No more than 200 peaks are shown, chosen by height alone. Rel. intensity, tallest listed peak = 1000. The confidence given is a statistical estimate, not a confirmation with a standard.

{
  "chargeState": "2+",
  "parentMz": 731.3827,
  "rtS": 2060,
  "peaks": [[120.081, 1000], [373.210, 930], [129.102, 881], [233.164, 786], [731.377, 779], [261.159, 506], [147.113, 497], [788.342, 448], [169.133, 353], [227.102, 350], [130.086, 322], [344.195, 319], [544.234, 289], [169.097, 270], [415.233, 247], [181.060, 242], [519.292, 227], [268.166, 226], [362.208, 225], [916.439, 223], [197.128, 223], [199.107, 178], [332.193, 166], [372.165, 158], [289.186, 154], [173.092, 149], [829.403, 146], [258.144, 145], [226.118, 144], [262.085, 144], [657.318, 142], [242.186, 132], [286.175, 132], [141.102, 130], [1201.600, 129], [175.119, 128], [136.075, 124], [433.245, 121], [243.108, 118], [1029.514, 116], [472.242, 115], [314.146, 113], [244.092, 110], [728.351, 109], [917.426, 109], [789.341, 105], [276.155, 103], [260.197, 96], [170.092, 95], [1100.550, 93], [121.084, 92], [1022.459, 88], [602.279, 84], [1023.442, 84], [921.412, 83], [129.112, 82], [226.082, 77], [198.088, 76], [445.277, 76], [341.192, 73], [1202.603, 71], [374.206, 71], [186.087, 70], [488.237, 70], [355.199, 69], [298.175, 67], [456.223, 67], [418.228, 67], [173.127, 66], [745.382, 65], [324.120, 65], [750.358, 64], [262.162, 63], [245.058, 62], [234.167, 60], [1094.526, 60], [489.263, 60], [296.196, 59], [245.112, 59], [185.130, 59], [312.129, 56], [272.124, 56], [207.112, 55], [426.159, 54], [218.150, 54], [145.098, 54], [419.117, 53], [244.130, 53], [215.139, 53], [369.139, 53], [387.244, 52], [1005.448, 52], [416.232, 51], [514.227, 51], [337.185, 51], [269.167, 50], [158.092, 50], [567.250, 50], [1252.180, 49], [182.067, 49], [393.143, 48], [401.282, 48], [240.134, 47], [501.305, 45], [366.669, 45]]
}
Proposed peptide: FLTALKGENDPEK (0.99)
Elemental formula: C65H104N16O22
Mass error: -0.2 ppm
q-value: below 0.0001
Protein: GMP synthase [glutamine-hydrolyzing] (guaA, B4EY59)
Order not shown by the fragments: F1-L2, G7-E8
Fragment matches: 120.081 = F immonium | 121.084 = F immonium 13C | 129.102 = y1-H2O+ | 130.086 = y1-NH3+ | 145.098 = internal TA-CO | 147.113 = y1+ | 173.092 = internal TA | 185.130 = internal AL | 197.128 = internal LT-H2O | 199.107 = internal PE-CO | 215.139 = internal LT | 226.082 = internal EN-H2O | 227.102 = internal PE | 233.164 = a2+ | 234.167 = a2+ 13C | 242.186 = internal LK | 244.092 = internal EN | 258.144 = y2-H2O+ | 261.159 = b2+ | 262.162 = b2+ 13C | 268.166 = internal LTA-H2O | 269.167 = internal LTA-H2O 13C | 276.155 = y2+ | 286.175 = internal LTA | 344.195 = b3-H2O+ | 355.199 = y3-H2O+ | 362.208 = b3+ | 373.210 = y3+ | 415.233 = b4-H2O+ | 416.232 = b4-H2O+ 13C | 433.245 = b4+ | 488.237 = y4+ | 602.279 = y5+ | 788.342 = y7+ | 789.341 = y7+ 13C | 916.439 = y8+ | 1029.514 = y9+ | 1100.550 = y10+ | 1201.600 = y11+ | 1202.603 = y11+ 13C

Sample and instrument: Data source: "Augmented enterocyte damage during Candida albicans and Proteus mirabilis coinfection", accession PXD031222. Species in the dataset: Candida albicans and Proteus mirabilis HI4320. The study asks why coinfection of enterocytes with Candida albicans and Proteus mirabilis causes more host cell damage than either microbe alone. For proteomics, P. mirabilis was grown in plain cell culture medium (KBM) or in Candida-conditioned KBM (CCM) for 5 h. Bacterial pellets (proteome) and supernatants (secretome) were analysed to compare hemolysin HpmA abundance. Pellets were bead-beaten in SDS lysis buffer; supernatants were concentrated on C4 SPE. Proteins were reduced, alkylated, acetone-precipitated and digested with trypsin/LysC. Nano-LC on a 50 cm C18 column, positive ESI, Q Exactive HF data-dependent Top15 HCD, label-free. The peptides come from proteins digested with trypsin. Mass spectrometer: Q Exactive HF.